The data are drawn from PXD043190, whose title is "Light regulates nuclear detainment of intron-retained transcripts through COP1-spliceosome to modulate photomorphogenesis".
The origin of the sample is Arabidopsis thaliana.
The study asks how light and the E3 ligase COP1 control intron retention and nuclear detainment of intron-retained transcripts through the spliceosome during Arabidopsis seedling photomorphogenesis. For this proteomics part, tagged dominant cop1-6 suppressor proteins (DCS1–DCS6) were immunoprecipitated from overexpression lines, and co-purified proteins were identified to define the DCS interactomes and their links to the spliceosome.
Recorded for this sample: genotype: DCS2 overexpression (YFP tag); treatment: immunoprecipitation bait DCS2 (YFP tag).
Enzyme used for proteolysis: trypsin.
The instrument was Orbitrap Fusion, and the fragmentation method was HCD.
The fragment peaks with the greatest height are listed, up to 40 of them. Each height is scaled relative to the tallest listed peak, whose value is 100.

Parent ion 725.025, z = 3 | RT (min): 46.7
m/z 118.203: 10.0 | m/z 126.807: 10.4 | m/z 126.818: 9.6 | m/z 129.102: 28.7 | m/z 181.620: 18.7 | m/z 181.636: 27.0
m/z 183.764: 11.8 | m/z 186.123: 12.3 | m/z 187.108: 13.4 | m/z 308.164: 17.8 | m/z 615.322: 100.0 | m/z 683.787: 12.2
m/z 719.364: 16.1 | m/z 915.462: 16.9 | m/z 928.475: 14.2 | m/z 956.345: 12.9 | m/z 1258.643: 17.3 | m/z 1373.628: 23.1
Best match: VSMQIGRDEIEDGKPSAANR [probable, 90%]
Chemical formula: C88H149N29O33S
Observed mass: 2172.053 Da
Stretches of unproven order: V1-S2, Q4-E11, G13-K14, P15-R20
Marked peaks:
m/z 118.203: 10.0 <none> | m/z 126.807: 10.4 <none> | m/z 126.818: 9.6 <none> | m/z 129.102: 28.7 <none> | m/z 181.620: 18.7 <none> | m/z 181.636: 27.0 <none>
m/z 183.764: 11.8 <none> | m/z 186.123: 12.3 <GK internal> | m/z 187.108: 13.4 <b2> | m/z 308.164: 17.8 <y6++> | m/z 615.322: 100.0 <y6> | m/z 683.787: 12.2 <none>
m/z 719.364: 16.1 <none> | m/z 915.462: 16.9 <y9> | m/z 928.475: 14.2 <y17++> | m/z 956.345: 12.9 <none> | m/z 1258.643: 17.3 <none> | m/z 1373.628: 23.1 <b12>